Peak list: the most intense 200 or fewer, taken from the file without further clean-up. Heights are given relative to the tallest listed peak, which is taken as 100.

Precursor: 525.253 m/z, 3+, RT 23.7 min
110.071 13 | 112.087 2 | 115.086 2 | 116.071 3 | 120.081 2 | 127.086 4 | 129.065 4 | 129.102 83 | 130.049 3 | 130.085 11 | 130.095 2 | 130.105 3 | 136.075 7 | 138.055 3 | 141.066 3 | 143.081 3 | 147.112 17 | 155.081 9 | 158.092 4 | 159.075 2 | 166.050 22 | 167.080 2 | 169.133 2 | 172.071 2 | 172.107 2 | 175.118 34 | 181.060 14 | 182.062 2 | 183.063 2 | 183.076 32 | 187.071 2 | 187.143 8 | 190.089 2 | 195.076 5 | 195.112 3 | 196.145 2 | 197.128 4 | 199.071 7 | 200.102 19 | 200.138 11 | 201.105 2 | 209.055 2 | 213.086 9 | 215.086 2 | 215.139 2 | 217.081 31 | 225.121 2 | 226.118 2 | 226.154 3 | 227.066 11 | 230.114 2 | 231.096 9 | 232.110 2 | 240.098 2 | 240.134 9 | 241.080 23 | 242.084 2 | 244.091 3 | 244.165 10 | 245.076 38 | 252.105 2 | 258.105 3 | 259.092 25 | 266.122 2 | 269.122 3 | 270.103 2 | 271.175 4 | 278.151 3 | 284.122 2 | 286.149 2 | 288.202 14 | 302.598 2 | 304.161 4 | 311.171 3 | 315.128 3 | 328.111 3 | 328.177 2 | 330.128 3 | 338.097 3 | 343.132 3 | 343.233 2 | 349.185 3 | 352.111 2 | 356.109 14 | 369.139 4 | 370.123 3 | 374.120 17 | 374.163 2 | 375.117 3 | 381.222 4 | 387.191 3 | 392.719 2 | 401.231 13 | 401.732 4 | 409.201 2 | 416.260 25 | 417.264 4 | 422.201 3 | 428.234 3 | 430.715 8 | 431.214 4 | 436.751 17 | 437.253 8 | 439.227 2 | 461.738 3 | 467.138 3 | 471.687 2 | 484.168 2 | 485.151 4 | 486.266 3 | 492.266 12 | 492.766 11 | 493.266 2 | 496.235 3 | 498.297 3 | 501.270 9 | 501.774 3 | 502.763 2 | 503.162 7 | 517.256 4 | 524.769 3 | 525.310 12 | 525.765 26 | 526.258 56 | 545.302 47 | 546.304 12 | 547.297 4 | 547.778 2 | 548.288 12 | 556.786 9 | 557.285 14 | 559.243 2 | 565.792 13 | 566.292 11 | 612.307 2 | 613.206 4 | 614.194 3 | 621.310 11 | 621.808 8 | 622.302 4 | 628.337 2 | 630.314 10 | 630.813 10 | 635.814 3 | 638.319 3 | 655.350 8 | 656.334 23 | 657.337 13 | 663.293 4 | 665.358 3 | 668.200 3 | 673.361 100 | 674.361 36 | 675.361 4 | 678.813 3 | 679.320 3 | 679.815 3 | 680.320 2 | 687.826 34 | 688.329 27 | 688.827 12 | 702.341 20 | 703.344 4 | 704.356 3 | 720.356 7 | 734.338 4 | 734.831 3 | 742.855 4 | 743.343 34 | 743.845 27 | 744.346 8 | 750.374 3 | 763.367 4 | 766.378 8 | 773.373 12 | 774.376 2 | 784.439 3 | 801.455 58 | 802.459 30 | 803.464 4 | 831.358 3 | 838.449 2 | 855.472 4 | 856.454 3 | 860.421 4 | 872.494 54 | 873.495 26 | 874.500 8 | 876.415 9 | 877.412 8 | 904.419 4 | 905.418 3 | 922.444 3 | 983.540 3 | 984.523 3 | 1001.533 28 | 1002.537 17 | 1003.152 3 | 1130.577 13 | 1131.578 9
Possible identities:
1. AQDEEEAKQEQLR (prob. 0.99)
PTMs: none
Elemental formula: C63H104N20O27
Explained intensity: 62%
Bond coverage: 11 of 12
Protein match: DDRGK domain-containing protein 1 (MEDL_63397, A0A8S3VA47)
Location: 145-157
Measured neutral mass: 1572.737 Da
Order not shown by the fragments: A1-Q2
What each peak is: R-NH3 immonium (112.087), y1-NH3 (158.092), a2 (172.107), y1 (175.118), b2-NH3 (183.076), b2 (200.102), AK internal (200.138), b2 isotope (201.105), DE-CO internal (217.081), DE-H2O internal (227.066), QE-CO internal (230.114), EE-CO internal (231.096), QE-H2O internal (240.098), EE-H2O internal (241.080), EE-H2O internal isotope (242.084), QD internal (244.091), DE internal (245.076), QE internal (258.105), EE internal (259.092), y2-NH3 (271.175), y2 (288.202), b3 (315.128), y5-H2O^2+ (328.177), EEA internal (330.128), DEE-H2O internal (356.109), DEE internal (374.120), y6-NH3^2+ (392.719), y6^2+ (401.231), y6^2+ isotope (401.732), y3 (416.260), y3 isotope (417.264), y7-NH3^2+ (428.234), y7^2+ (436.751), y7^2+ isotope (437.253), y8-H2O^2+ (492.266), y8-H2O^2+ isotope (492.766), y8-H2O^2+ 2nd isotope (493.266), y8^2+ (501.270), y8^2+ isotope (501.774), DEEE internal (503.162), y4 (545.302), y4 isotope (546.304), y9-H2O^2+ (556.786), y9^2+ (565.792), y9^2+ isotope (566.292), y10-H2O^2+ (621.310), y10-H2O^2+ isotope (621.808), y10^2+ (630.314), y10^2+ isotope (630.813), y5-H2O (655.350), y5-NH3 (656.334), y5-NH3 isotope (657.337), y5 (673.361), y5 isotope (674.361), y5 2nd isotope (675.361), y11^2+ (687.826), y11^2+ isotope (688.329), y11^2+ 2nd isotope (688.827), y12-H2O^2+ (742.855), y12-NH3^2+ (743.343), y12-NH3^2+ isotope (743.845), y12-NH3^2+ 2nd isotope (744.346), y6 (801.455), y6 isotope (802.459), y6 2nd isotope (803.464), y7-NH3 (855.472), y7 (872.494), y7 isotope (873.495), y7 2nd isotope (874.500), y8 (1001.533), y8 isotope (1002.537), y9 (1130.577), y9 isotope (1131.578)

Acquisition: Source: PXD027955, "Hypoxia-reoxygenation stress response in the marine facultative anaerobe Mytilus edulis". Sample organism: Mytilus edulis. Recorded for this sample: material: digestive gland mitochondria; extract: phosphoprotein enrichment; treatment: hypoxia-reoxygenation (10 min anoxia, 15 min reoxygenation). Protease: trypsin. Spectrometer: Q Exactive.